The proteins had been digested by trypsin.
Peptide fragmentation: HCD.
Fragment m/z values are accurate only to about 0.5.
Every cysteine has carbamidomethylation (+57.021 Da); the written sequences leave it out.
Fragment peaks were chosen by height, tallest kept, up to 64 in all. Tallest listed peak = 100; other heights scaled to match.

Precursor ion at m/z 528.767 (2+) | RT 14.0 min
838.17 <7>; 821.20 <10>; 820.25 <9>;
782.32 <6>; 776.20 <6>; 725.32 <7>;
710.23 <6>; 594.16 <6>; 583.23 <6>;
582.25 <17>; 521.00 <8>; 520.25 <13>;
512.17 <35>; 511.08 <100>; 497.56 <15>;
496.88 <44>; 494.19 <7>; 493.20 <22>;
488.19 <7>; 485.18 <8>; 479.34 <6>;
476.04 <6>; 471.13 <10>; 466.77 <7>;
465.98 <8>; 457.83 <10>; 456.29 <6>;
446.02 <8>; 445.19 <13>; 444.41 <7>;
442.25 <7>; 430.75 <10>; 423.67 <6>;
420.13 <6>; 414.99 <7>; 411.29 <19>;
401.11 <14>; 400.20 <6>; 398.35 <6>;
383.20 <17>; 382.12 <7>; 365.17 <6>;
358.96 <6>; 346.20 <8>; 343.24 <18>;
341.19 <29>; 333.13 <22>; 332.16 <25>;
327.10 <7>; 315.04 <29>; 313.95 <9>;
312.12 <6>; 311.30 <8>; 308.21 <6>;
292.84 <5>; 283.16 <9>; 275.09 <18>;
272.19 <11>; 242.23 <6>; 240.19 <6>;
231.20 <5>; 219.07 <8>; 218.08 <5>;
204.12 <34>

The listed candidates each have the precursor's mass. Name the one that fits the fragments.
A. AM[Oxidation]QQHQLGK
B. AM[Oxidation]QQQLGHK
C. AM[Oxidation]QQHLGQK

C

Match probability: 99%
Peaks accounted for: 219.07 b2, 275.09 y2, 315.04 y3-NH3, 332.16 y3, 445.19 y4, 493.20 y8²⁺, 582.25 y5, 583.23 y5 13C, 594.16 b5-H2O, 710.23 y6, 725.32 b6, 782.32 b7